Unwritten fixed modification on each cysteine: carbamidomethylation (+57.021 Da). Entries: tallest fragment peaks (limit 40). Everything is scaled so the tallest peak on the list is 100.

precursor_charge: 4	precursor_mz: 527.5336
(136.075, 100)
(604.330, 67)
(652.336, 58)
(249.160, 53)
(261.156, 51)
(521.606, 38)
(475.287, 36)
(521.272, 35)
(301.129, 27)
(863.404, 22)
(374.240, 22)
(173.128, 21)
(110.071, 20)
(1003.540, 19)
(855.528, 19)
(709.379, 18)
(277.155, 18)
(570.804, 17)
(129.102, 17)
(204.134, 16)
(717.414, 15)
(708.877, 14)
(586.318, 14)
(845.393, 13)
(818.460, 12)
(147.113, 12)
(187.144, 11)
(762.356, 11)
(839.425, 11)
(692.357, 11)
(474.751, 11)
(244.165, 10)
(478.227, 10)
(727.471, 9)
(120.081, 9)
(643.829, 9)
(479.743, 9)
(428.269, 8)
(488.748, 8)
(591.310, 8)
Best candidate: QLASKYLYHGQTLETLGGK
Match confidence: 99%
PTMs: none
Error: -2.7 ppm
Bond coverage: 12 of 18
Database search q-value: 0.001
Protein match: Transforming growth factor-beta-induced protein ig-h3 (TGFBI, Q15582)
Taxon: Homo sapiens
Neutral mass: 2106.105 Da
Specificity: one end was not made by the enzyme
Order not fixed by the main ion series: Q1-Y6, G10-Q11
Peak identities:
136.075	Y immonium
604.330	y6
652.336	y12^2
249.160	int YL-CO
261.156	y3
475.287	y5
301.129	int YH
374.240	y4
110.071	H immonium
1003.540	y10
709.379	y13^2 isotope
277.155	int YL
570.804	y11^2
129.102	y1-H2O
204.134	y2
717.414	y7
708.877	y13^2
586.318	y6-H2O
818.460	y8
147.113	y1

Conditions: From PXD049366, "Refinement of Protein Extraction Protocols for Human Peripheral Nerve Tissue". The sample was taken from Homo sapiens. Sample conditions: material: sural nerve tissue, fresh frozen; extract: RIPA buffer then 8 M urea, Bullet Blender; dose: 4700 µg tissue. Enzymatic digestion was performed using trypsin. Tandem mass spectra were obtained on Orbitrap Eclipse by means of HCD fragmentation.